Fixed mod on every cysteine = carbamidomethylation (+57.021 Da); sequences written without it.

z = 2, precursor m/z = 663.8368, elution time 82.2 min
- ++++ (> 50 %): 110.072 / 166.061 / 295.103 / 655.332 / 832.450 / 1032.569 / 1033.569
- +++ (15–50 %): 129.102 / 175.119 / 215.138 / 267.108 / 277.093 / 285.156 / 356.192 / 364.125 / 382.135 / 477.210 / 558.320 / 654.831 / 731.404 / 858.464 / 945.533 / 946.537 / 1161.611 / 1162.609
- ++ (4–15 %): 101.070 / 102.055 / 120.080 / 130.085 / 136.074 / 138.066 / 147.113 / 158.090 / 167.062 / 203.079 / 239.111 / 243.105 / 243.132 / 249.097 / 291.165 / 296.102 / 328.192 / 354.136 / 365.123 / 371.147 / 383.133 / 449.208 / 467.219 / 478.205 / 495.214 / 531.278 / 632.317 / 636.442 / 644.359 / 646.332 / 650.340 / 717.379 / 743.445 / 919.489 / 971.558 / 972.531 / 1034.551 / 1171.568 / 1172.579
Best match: [+27.9949]-HESLTSLNLER
Assignment confidence: 0.90
Modifications: formylation on the N-terminus
Formula: C55H91N17O21
Calculated mass: 1325.6575 Da
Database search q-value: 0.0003
Protein match: Protein FAM162A (Fam162a, Q9D6U8)
Position in protein: 130-140
Measured neutral mass: 1325.659 Da
Order taken from the database: S6-E10
Peak assignments:
175.119: y1
731.404: y6
832.450: y7
945.533: y8
1032.569: y9
1161.611: y10
166.061: b1
295.103: b2
382.135: b3
495.214: b4
158.090: y1-NH3
277.093: b2-H2O
364.125: b3-H2O
477.210: b4-H2O
138.066: a1
267.108: a2
354.136: a3
654.831: precursor-H2O(2+)
215.138: internal LT
243.132: internal LE
102.055: immonium E
110.072: immonium H
167.062: b1 13C
946.537: y8 13C
1033.569: y9 13C

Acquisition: The sample originates from Mus musculus. Membrane preparations extracted with 100 mM Na2CO3 pH 11, pellets solubilized in ComplexioLyte91, short SDS-PAGE, in-gel tryptic digestion; nanoLC C18 reversed-phase, LTQ Orbitrap XL (also Q Exactive HF-X), label-free quantification. Sample details: genotype: wild type; material: heart; extract: integral membrane fraction (carbonate-extracted); time: adult. Proteins were digested with trypsin.